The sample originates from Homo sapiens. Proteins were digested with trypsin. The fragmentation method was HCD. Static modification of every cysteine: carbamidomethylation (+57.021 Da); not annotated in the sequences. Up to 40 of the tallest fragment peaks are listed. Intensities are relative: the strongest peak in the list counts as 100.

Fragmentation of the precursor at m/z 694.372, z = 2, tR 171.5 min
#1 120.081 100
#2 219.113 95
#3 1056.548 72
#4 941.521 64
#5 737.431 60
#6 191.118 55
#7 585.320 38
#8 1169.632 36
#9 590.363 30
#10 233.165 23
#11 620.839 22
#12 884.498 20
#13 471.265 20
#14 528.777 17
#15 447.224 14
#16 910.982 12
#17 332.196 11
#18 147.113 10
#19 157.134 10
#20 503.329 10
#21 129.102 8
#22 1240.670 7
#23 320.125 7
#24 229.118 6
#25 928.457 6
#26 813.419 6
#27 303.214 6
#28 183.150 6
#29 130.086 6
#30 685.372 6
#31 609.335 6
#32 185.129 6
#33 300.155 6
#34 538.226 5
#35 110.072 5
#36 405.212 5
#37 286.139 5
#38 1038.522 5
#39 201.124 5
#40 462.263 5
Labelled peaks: 147.113 y1, 303.214 y2, 503.329 y4, 590.363 y5, 737.431 y6, 884.498 y7, 941.521 y8, 471.265 y8 2+, 1056.548 y9, 528.777 y9 2+, 1169.632 y10, 585.320 y10 2+, 1240.670 y11, 620.839 y11 2+, 219.113 b2, 332.196 b3, 447.224 b4, 129.102 y1-H2O, 130.086 y1-NH3, 462.263 y8-H2O 2+, 191.118 a2, 685.372 precursor-H2O 2+, 157.134 int. AL-CO, 185.129 int. AL, 201.124 int. SI, 229.118 int. LD, 286.139 int. LDG, 300.155 int. ALD, 320.125 int. DGF, 120.081 imm F
Proposed peptide: FALDGFFSSIRK
Match confidence: high, 99%
Modifications: none
Molecular formula: C66H98N16O17
Calculated mass: 1386.7296 Da
Intensity explained: 90%
Backbone bonds with an ion: 10 of 11
Source protein: 11-beta-hydroxysteroid dehydrogenase 1 (HSD11B1, P28845)
Residues: 188-199